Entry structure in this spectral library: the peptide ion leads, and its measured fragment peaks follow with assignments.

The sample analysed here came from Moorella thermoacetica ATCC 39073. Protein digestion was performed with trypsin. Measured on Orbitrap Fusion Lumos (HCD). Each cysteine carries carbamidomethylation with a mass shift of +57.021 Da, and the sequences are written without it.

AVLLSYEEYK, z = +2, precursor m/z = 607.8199
    110.072	8
    120.081	6
    129.103	11 y1-18
    130.086	7 y1-17
    136.076	26 Y immonium
    143.118	46 a2
    147.113	12 y1
    156.077	6
    157.134	5
    166.087	8
    171.113	32 b2
    173.092	7
    175.119	7
    178.087	4
    178.246	10
    183.149	6
    185.165	9
    199.181	16
    201.087	13
    211.144	6
    213.160	5
    214.155	4
    223.108	100
    227.176	6
    235.143	4
    239.174	6
    242.150	8
    251.103	51
    258.145	4
    279.134	4
    284.197	19 b3
    293.113	4
    294.155	6
    310.176	16 y2
    329.146	46
    350.172	14
    357.177	5
    363.187	11
    380.144	5 int(SYE)
    389.221	7
    407.235	4
    421.209	8 y3-18
    422.157	6 int(YEE)
    439.220	7 y3
    442.229	6
    509.184	8
    510.255	14
    542.799	3
    568.263	8 y4
    585.219	5 int(YEEY)
    591.329	4
    625.284	19
    731.325	12 y5
    735.326	7
    736.313	14
    753.343	28
    787.399	5
    818.357	62 y6
    866.426	63
    900.482	4
    913.451	4
    931.440	38 y7
    965.493	43
    1044.526	32 y8
Estimated confidence: high

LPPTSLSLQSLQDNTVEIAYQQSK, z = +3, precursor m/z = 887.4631
    110.071	30
    120.081	42
    129.102	29 y1-18
    130.086	18 y1-17
    136.076	59 Y immonium
    143.118	25
    147.113	22 y1
    169.134	22
    171.113	18
    173.130	22
    175.119	37
    178.236	77
    178.256	100
    183.149	40 a2
    187.144	17
    197.128	25
    199.181	20
    201.124	43
    211.144	26 b2
    215.139	23
    216.098	20
    217.136	17
    229.119	27
    242.149	18
    244.093	20
    285.156	19
    344.194	19 y3-18
    362.205	22 y3
    454.231	18
    478.264	16 b5-18
    490.261	38 y4
    495.222	16
    506.273	16
    513.313	18
    653.328	55 y5
    660.372	29
    661.292	45
    678.386	21 b7-18
    696.397	18 b7
    724.365	73 y6
    771.350	20
    789.413	22
    798.423	25
    809.484	22 b8
    812.791	18
    821.791	38
    823.393	28
    837.448	48 y7
    843.802	37
    865.811	22
    869.420	32
    928.471	17
    937.543	22 b9
    948.486	19 y8-18
    966.492	85 y8
    1001.493	17
    1006.553	19 b10-18
    1024.566	17 b10
    1065.560	42 y9
    1066.549	20
    1153.626	32
    1166.615	19 y10
    1199.587	46
    1395.667	16 y12
Estimated confidence: high

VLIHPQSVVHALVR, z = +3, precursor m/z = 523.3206
    110.072	52 H immonium
    120.081	9
    129.103	17
    130.087	10
    136.076	26
    143.118	16
    147.113	15
    157.134	10
    159.113	34 int(SV-28)
    166.061	12
    173.129	45
    175.119	23 y1
    178.251	18
    182.081	15
    185.165	52 a2
    187.108	10 int(SV)
    201.123	27
    213.160	38 b2
    223.108	11
    226.119	18 int(PQ)
    234.124	10
    251.150	25 int(IH)
    288.203	11
    298.187	30 y5^2
    364.235	10 int(LIH)
    387.271	10 y3
    400.693	22
    414.907	35 y11^3
    441.216	10
    450.175	9
    452.603	11 y12^3
    458.309	46 y4
    463.302	16 b4
    490.302	11
    492.734	43
    513.737	14
    517.227	13
    535.811	11
    550.250	15
    553.329	100 y10^2
    563.258	25
    581.273	14
    595.367	50 y5
    612.854	28 y11-18^2
    621.858	20 y11^2
    663.322	28
    678.396	9 y12^2
    688.293	10
    694.438	27 y6
    734.940	9 y13^2
    745.312	37
    759.380	16
    775.450	12 b7
    777.386	13
    833.440	19
    844.381	51
    863.418	13
    874.514	14 b8
    880.537	39 y8
    951.480	9
    973.586	17 b9
    984.464	10
    1008.595	14 y9
    1105.648	44 y10
Estimated confidence: high